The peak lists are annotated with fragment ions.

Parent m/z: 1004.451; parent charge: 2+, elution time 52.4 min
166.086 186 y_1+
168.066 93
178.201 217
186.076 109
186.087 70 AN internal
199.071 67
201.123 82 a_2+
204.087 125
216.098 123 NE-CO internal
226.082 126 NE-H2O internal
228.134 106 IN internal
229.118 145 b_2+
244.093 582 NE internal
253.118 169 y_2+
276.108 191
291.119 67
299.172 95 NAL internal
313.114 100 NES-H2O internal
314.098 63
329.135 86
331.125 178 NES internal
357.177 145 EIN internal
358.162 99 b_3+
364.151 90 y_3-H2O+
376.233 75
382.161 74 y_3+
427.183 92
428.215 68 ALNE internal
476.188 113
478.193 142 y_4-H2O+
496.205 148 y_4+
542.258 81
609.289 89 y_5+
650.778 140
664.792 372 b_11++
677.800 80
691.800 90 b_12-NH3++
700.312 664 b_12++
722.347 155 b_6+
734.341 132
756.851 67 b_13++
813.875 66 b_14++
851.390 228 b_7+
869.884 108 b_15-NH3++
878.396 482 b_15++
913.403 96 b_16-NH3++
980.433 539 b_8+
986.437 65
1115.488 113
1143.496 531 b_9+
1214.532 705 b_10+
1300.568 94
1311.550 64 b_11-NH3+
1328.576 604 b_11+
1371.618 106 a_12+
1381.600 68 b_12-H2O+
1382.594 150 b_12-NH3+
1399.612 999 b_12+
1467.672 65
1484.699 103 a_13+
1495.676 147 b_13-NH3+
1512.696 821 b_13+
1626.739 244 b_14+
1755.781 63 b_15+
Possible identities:
#1 VEEINHEEYANALNESF | confident
Formula: C87H126N22O33
Theoretical neutral mass: 2006.8858 Da
Share of listed intensity explained: 83%
Cleavages seen: 13 of 16
Source protein: Plastocyanin (LOC112274486, A9RT82)
Residues: 122-138
Species: Physcomitrium patens
Neutral mass: 2006.887 Da

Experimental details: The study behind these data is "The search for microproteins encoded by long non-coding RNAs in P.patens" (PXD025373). Biological source: Physcomitrium patens. Peptidomic mass spectrometry of the moss Physcomitrella patens was used to validate translation of small open reading frames predicted in long non-coding RNAs. Sample conditions: material: gametophore; extract: endogenous peptides. The peptides were analyzed without enzymatic digestion. MS/MS on Q Exactive HF, fragmentation by HCD.